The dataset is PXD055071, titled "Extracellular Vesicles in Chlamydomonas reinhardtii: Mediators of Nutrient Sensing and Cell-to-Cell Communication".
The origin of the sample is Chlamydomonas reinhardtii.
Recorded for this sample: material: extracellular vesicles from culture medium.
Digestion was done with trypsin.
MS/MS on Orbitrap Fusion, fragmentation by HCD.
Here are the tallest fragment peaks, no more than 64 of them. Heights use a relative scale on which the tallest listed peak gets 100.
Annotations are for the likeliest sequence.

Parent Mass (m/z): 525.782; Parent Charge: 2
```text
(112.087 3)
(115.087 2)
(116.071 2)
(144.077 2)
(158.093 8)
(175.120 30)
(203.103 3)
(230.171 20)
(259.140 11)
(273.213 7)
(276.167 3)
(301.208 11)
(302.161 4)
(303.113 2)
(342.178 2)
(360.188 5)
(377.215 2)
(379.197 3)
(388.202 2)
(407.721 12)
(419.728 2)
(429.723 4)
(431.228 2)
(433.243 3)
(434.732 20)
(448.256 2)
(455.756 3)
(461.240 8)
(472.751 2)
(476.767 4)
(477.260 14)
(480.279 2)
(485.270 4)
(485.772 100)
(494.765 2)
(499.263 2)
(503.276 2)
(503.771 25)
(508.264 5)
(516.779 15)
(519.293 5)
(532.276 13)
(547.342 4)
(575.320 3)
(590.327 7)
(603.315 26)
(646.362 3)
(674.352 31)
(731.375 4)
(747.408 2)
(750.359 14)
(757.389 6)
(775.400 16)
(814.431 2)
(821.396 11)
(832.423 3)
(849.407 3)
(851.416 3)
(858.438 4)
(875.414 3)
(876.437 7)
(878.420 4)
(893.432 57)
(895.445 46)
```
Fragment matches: 175.120 y1 +R, 276.167 y2 +T, 377.215 y3 +T, 448.256 y4 +A, 519.293 y5 +A, 590.327 y6 +A, 750.359 y7 +C(cam), 301.208 b1 +(tmt)-A, 461.240 b2 +C(cam), 532.276 b3 +A, 603.315 b4 +A, 674.352 b5 +A, 775.400 b6 +T, 158.093 y1-NH3, 259.140 y2-NH3, 360.188 y3-NH3, 431.228 y4-NH3, 757.389 b6-H2O, 858.438 b7-H2O, 273.213 a1, 433.243 a2, 575.320 a4, 747.408 a6, 516.779 precursor-H2O²⁺, 303.113 C(cam)AA internal, 112.087 immonium R-NH3, 230.171 tag ion
Call: (tmt)-AC(cam)AAATTR
How sure: confident, 99%
Elemental formula: C39[13C]4H76N13[15N]O14S | Matched intensity: 41% | Backbone bonds with an ion: 7 of 7 | Taxon: Chlamydomonas reinhardtii | Order not shown by the fragments: none